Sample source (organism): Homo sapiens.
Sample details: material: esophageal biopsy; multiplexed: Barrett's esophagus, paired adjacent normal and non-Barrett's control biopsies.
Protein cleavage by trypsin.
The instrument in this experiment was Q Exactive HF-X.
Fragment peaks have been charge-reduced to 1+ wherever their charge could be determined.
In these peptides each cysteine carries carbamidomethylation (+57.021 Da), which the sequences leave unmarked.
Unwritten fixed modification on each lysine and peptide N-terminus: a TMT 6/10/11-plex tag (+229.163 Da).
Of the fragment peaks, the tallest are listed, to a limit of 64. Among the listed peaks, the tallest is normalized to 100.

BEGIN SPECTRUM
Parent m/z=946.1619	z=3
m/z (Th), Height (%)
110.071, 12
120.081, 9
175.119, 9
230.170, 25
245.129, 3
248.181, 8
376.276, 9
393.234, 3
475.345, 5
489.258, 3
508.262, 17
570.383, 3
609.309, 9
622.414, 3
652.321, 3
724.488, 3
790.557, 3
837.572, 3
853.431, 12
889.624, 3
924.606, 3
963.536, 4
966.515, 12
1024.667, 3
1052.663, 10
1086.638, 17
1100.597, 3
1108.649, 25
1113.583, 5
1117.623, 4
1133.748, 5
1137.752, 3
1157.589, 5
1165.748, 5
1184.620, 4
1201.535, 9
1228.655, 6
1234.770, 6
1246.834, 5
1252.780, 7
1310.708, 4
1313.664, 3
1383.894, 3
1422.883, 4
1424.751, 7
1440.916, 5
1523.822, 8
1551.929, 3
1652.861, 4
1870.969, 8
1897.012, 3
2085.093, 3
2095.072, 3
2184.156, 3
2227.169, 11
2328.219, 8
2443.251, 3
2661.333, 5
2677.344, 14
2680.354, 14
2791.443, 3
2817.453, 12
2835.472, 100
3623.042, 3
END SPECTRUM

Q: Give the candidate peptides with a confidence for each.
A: YDTPFIFAEVNSDKVYWQR, probability 0.99

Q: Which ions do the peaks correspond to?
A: 120.08 = imm F, 175.12 = y1, 230.17 = tag ion, 393.23 = b1, 489.26 = y3, 508.26 = b2, 609.31 = b3, 652.32 = y4, 853.43 = b5, 966.52 = b6, 1108.65 = y6, 1113.58 = b7, 1184.62 = b8, 1310.71 = y8, 1313.66 = b9, 1424.75 = y9, 1523.82 = y10, 1652.86 = y11, 1870.97 = y13

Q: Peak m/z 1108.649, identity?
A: The ion y6 accounts for m/z 1108.649: the last 6 residues (KVYWQR), charge 1+.

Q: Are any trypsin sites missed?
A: Missed sites: 1, after K14.

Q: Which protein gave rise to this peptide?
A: Protein-glutamine gamma-glutamyltransferase K (TGM1, P22735), residues 489 to 507.